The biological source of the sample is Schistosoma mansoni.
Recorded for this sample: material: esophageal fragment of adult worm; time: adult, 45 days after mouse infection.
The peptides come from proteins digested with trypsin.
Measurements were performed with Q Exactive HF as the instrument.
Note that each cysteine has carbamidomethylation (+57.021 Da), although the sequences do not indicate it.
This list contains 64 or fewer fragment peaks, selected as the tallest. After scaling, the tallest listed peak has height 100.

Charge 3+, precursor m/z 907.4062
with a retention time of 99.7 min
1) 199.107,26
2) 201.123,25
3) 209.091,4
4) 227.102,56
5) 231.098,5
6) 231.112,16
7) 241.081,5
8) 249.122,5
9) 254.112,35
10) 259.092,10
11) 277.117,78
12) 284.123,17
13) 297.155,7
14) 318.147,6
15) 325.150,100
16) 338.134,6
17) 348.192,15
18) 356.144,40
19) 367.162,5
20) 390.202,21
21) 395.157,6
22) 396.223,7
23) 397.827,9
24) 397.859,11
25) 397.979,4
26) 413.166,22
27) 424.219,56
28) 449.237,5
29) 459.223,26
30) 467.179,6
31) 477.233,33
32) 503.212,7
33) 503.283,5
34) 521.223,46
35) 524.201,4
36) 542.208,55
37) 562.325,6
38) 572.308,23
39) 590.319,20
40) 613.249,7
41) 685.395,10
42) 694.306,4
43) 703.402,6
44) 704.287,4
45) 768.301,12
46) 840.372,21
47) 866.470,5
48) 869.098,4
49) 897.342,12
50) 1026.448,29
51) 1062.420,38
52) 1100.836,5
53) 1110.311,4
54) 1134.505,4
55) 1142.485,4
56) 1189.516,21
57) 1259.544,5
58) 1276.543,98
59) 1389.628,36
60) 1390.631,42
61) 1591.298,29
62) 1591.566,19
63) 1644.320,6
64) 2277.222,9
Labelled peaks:
m/z 521.223: y4
m/z 1062.420: y9
m/z 201.123: b2
m/z 348.192: b3
m/z 477.233: b4
m/z 590.319: b5
m/z 703.402: b6
m/z 866.470: b7
m/z 277.117: y2-H2O
m/z 503.212: y4-H2O
m/z 459.223: b4-H2O
m/z 572.308: b5-H2O
m/z 685.395: b6-H2O
m/z 449.237: a4
m/z 562.325: a5
m/z 284.123: int(PEG)
m/z 338.134: int(EEP-H2O)
m/z 356.144: int(EEP)
m/z 390.202: int(IFE)
m/z 413.166: int(PEGE)
m/z 503.283: int(IFEI)
m/z 542.208: int(PEGEE)
Best match: SIFEILYATEDGFTAPEGEEPEEF
Match confidence: 0.90
Alternatives: none close
Mods: none; Formula: C124H174N24O45; Theoretical neutral mass: 2719.2065 Da; Mass error: -3.6 ppm; Share of listed intensity explained: 40%; Protein: Microtubule-associated protein RP/EB family member 1 (G4VQH7); Position in protein: 253-276; Taxon: Schistosoma mansoni; Measured neutral mass: 2719.197 Da; Stretches of unproven order: S1-I2, A8-A15, P16-E20, P21-F24